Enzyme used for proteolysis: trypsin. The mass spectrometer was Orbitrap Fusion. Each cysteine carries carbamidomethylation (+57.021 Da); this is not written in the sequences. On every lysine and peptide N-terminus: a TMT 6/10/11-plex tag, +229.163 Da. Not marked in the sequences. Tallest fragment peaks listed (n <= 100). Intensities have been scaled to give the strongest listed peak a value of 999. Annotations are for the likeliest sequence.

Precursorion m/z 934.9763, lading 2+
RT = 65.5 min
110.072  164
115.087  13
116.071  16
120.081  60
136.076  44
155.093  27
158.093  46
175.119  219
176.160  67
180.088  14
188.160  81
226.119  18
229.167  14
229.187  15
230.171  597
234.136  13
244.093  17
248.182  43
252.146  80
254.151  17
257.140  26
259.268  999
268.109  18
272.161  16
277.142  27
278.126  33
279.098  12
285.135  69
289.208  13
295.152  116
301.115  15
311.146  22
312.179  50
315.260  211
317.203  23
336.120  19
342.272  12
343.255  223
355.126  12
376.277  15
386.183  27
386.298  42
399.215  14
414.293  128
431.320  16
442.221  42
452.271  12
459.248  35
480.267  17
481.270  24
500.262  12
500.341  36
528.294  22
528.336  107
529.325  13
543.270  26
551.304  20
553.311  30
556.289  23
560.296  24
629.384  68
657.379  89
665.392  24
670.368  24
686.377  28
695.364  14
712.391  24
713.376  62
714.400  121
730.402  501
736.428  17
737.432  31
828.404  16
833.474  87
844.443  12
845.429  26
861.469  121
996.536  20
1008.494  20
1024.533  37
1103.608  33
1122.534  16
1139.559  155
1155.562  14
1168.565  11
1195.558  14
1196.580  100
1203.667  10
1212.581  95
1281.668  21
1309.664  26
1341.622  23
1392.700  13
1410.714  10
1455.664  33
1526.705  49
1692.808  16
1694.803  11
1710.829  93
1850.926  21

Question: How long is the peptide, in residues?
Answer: Its length is 14 residues.

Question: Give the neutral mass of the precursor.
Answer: By the relation M = (m/z − 1.00728) × 2, M is 1867.938 Da.

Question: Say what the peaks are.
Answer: {"175.12": "y1", "312.18": "y2", "459.25": "y3", "560.30": "y4", "730.40": "y6", "845.43": "y7", "1008.49": "y8", "1155.56": "y9", "1212.58": "y10", "1341.62": "y11", "1455.66": "y12", "1526.71": "y13", "343.26": "b1", "414.29": "b2", "528.34": "b3", "657.38": "b4", "714.40": "b5", "861.47": "b6", "1024.53": "b7", "1139.56": "b8", "1196.58": "b9", "1309.66": "b10", "1410.71": "b11", "158.09": "y1-NH3", "295.15": "y2-NH3", "442.22": "y3-NH3", "543.27": "y4-NH3", "712.39": "y6-H2O", "713.38": "y6-NH3", "828.40": "y7-NH3", "1195.56": "y10-NH3", "844.44": "b6-NH3", "1122.53": "b8-NH3", "1392.70": "b11-H2O", "315.26": "a1", "386.30": "a2", "500.34": "a3", "629.38": "a4", "833.47": "a6", "996.54": "a7", "1281.67": "a10", "244.09": "internal NE", "254.15": "internal GLT-H2O", "257.14": "internal FH-CO", "272.16": "internal GLT", "279.10": "internal YD", "285.14": "internal FH", "301.12": "internal NEG", "336.12": "internal YDG", "386.18": "internal TFH", "110.07": "Imm-H", "120.08": "Imm-F", "136.08": "Imm-Y", "230.17": "cleaved tag"}

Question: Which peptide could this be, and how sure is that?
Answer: LANEGFYDGLTFHR
Match probability: 99%